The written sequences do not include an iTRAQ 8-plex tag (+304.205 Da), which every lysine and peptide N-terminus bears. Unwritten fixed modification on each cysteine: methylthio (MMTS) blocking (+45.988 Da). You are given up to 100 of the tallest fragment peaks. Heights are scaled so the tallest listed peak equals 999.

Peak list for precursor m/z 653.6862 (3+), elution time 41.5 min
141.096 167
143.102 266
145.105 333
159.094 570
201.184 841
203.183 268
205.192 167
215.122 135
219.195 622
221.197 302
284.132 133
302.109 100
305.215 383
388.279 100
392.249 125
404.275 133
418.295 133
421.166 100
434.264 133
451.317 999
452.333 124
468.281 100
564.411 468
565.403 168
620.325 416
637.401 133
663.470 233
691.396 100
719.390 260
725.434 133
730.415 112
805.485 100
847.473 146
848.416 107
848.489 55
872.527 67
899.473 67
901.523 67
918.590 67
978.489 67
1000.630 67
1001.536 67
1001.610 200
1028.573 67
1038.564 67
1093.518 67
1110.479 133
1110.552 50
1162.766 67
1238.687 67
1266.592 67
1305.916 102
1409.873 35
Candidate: SNNVEM[Oxidation]DWVLK
Certainty: high, 98%
Modifications: oxidation on M6; Elemental formula: C72[13C]14H139N21[15N]2O26S; Theoretical neutral mass: 1958.0393 Da; Error: -1.3 ppm; Share of listed intensity explained: 31%; Bond coverage: 6 of 10; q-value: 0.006; Neutral mass: 1958.037 Da
Interpreted peaks:
m/z 451.32: y(1)
m/z 159.09: immonium W
m/z 564.41: y(2)
m/z 620.33: b(3)
m/z 719.39: b(4)
m/z 663.47: y(3)
m/z 392.25: b(1)

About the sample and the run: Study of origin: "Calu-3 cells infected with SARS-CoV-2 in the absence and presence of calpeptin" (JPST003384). The origin of the sample is Homo sapiens. Sample conditions: strain: Calu-3; material: cells. The enzyme used for digestion was trypsin. Spectra were acquired on TripleTOF 5600.